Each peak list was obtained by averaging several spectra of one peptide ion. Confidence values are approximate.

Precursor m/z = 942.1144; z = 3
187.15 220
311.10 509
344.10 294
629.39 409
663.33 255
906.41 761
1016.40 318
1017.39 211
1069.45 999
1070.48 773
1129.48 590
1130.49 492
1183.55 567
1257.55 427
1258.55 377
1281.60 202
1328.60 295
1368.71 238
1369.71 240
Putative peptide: YFYFHNSGLQAQSVLYMLDDLDGK (90%)
Monoisotopic mass: 2823.3214 Da
Order not fixed by the main ion series: Y1-F2, Y3-G8, V14-L15, M17-K24
Peak labels: 187.15 y_2-NH3, 311.10 b_2, 629.39 b_10²⁺, 906.41 y_8, 1016.40 b_8, 1017.39 b_8+i, 1069.45 y_9, 1070.48 y_9+i, 1129.48 b_9, 1130.49 b_9+i, 1257.55 b_10 or y_22²⁺, 1281.60 y_11, 1328.60 b_11, 1368.71 y_12, 1369.71 y_12+i

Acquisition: The sample comes from Zea mays. Peptide fragmentation: HCD. MS2 resolution: low (0.5 m/z tolerance).